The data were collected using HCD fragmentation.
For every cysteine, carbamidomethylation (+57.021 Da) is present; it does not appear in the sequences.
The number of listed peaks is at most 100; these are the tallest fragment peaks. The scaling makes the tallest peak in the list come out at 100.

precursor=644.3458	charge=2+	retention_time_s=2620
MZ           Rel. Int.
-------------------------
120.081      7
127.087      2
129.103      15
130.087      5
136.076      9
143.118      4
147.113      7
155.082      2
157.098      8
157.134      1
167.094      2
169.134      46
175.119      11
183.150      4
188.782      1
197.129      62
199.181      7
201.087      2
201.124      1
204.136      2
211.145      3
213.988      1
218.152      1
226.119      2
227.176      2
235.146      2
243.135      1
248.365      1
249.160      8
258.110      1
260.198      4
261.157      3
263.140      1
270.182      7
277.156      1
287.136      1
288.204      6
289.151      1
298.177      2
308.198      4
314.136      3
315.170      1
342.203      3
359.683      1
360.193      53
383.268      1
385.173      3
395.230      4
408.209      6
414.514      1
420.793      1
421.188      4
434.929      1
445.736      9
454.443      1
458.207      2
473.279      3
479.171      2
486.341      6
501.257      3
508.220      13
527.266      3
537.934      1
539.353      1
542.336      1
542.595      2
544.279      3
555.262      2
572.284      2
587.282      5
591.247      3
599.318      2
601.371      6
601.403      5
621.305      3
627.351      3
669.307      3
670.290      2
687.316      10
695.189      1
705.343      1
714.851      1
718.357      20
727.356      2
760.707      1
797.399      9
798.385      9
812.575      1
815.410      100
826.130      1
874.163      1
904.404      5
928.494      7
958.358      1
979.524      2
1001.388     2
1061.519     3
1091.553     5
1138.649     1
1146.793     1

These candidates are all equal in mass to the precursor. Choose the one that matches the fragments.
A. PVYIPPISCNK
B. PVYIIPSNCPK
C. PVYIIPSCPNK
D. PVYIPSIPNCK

Best fit: A

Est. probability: 0.99
Annotated peaks: 129.103 -> y1-H2O, 130.087 -> y1-NH3, 136.076 -> imm. Y, 147.113 -> y1, 169.134 -> a2, 183.150 -> IP-CO internal, 197.129 -> b2, 201.124 -> IS internal, 211.145 -> IP internal, 235.146 -> VY-CO internal, 249.160 -> YI-CO internal, 261.157 -> y2, 263.140 -> VY internal, 277.156 -> YI internal, 298.177 -> PIS internal, 308.198 -> IPP internal, 359.683 -> y6^2+, 360.193 -> b3, 395.230 -> PPIS internal, 408.209 -> y7^2+, 421.188 -> y3, 458.207 -> PISC internal, 473.279 -> b4, 508.220 -> y4, 555.262 -> PPISC internal, 621.305 -> y5, 669.307 -> PPISCN internal, 718.357 -> y6, 797.399 -> y7-H2O, 798.385 -> y7-NH3, 815.410 -> y7, 928.494 -> y8, 1091.553 -> y9